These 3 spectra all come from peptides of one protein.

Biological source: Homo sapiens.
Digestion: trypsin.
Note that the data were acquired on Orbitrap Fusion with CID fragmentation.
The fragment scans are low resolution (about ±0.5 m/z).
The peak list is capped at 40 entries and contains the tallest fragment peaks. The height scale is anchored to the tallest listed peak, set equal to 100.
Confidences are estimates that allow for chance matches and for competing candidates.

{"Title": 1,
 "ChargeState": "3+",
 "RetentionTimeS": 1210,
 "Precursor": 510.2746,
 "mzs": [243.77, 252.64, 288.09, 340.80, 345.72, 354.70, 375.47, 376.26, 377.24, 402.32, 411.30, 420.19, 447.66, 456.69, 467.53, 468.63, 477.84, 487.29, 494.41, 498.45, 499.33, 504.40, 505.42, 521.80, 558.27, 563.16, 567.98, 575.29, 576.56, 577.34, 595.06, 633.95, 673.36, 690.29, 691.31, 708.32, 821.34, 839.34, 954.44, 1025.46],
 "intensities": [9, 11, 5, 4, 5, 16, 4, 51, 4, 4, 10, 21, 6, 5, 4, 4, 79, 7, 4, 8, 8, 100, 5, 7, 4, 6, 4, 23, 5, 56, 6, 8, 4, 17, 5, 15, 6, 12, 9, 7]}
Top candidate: HRTEALMDAQK[TMT6plex]
Confidence: very strong, 99%
Close rivals: n/a
Marked peaks: y2 2+ 252.64; y3 2+ 288.09; b6 2+ 354.70; y1 376.26; y5 2+ or b7-H2O 2+ 411.30; b7 2+ 420.19; b8-H2O 2+ 468.63; b8 2+ 477.84; y2-NH3 487.29; y3-NH3 558.27; y8 2+ 567.98; y3 575.29; b10 2+ 577.34; y4-NH3 673.36; y4 or b6-H2O 690.29; b6 708.32; b7 839.34; b8 954.44; b9 1025.46

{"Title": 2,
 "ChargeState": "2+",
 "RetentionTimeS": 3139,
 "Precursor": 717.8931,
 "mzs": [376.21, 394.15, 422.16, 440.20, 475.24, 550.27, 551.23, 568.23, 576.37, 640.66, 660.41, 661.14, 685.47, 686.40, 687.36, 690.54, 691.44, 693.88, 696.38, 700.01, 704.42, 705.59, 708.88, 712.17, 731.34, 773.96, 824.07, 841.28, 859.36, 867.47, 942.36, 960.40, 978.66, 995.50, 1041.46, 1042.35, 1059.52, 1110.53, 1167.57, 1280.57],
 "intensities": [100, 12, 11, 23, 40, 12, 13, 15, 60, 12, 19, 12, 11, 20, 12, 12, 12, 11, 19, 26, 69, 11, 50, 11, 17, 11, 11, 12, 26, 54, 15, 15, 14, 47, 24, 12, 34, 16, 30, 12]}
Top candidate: GPLGDQYQTVK[TMT6plex]
Confidence: very strong, 99%
Close rivals: n/a
Marked peaks: y1 376.21; b5-H2O 422.16; b5 440.20; y2 475.24; b6-H2O 550.27; b6-NH3 551.23; b6 568.23; y3 576.37; y4-H2O 686.40; y4 704.42; y4 isotope 705.59; prec-H2O 2+ 708.88; b7 731.34; b8-H2O 841.28; b8 859.36; y5 867.47; b9-H2O 942.36; b9 960.40; y6 995.50; b10-H2O 1041.46; b10-H2O isotope 1042.35; b10 1059.52; y7 1110.53; y8 1167.57; y9 1280.57

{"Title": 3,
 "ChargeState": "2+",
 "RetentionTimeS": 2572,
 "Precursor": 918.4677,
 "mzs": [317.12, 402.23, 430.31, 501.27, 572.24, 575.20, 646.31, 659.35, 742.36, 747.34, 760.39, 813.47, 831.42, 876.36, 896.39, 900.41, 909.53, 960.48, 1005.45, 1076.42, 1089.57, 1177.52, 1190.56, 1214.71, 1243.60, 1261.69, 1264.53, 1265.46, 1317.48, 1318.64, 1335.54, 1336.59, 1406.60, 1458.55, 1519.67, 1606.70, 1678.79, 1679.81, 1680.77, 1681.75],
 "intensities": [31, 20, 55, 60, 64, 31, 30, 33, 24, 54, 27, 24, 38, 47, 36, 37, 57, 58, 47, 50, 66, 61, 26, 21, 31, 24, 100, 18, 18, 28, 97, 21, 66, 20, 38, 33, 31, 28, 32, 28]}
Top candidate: [TMT6plex]-SLAASTAEETAGSAQGR
Confidence: very strong, 99%
Close rivals: n/a
Marked peaks: b1 317.12; a2 402.23; b2 430.31; b3 501.27; b4 572.24; y6 575.20; y7 646.31; b5 659.35; b6-H2O 742.36; y8 747.34; b6 760.39; b7-H2O 813.47; b7 831.42; y9 876.36; prec-H2O 2+ 909.53; b8 960.48; y10 1005.45; y11 1076.42; b9 1089.57; y12 1177.52; b10 1190.56; b11-H2O 1243.60; b11 1261.69; y13 1264.53; y13 isotope 1265.46; y14-H2O 1317.48; b12 1318.64; y14 1335.54; y14 isotope 1336.59; y15 1406.60; b14-H2O 1458.55; y16 1519.67

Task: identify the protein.
Laminin subunit beta-2 (LAMB2, P55268).